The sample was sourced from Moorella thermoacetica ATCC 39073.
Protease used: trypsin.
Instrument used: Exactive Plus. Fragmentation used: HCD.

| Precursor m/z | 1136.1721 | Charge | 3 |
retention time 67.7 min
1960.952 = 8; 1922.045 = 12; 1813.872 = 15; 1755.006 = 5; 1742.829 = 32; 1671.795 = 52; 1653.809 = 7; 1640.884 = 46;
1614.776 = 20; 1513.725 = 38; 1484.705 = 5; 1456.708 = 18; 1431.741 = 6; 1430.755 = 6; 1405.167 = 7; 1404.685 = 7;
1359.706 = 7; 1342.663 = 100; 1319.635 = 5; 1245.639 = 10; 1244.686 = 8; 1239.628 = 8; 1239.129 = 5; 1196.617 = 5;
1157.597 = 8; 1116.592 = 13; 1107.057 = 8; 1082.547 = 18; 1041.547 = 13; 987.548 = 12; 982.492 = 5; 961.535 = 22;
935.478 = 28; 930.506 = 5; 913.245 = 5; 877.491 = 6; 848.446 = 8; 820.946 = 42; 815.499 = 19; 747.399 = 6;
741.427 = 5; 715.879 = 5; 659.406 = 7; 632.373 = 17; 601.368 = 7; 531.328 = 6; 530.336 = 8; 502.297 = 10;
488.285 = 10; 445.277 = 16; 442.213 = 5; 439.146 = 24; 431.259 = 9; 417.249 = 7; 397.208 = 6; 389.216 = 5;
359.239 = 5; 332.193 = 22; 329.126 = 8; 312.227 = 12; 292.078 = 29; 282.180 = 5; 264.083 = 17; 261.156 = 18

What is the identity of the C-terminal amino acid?
Lysine, K.

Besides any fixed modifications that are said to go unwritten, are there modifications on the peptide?
Yes. To report: carbamidomethylation on C1, carbamidomethylation on C4, carbamidomethylation on C7 and carbamidomethylation on C11.

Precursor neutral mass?
It comes to 3405.494 Da, via (m/z − 1.00728) × 3.

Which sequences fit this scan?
{"C(cam)MFC(cam)GNC(cam)YTMC(cam)PALPLADKEGDGVTILAGGK": "99%"}

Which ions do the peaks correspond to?
261.156,y3
264.083,a2
282.180,PAL internal
292.078,b2
329.126,C(cam)PA internal
332.193,y4
397.208,PLAD internal
439.146,b3
442.213,C(cam)PAL internal
445.277,y5
659.406,y7
715.879,y15++
815.499,y9
820.946,y17++
877.491,y18++
913.245,b7-NH3
961.535,y20++
987.548,y11
1041.547,y21++
1107.057,y22++
1116.592,y12
1157.597,y23++
1239.129,y24++
1239.628,y24++ M+1
1244.686,y13
1359.706,y14
1404.685,y27++
1430.755,y15
1484.705,y28++
1640.884,y17
1922.045,y20

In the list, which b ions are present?
b2 and b3.

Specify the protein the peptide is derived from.
Dissimilatory sulfite reductase beta subunit (Moth_1600, Q2RI33), residues 257 to 287 (not unique: other genes encoding it, 1).

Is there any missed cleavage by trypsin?
1, C-terminal to K19.

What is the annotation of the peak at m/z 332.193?
The peak at m/z 332.193 is assigned to y4, which represents the last 4 residues (AGGK), charge 1+.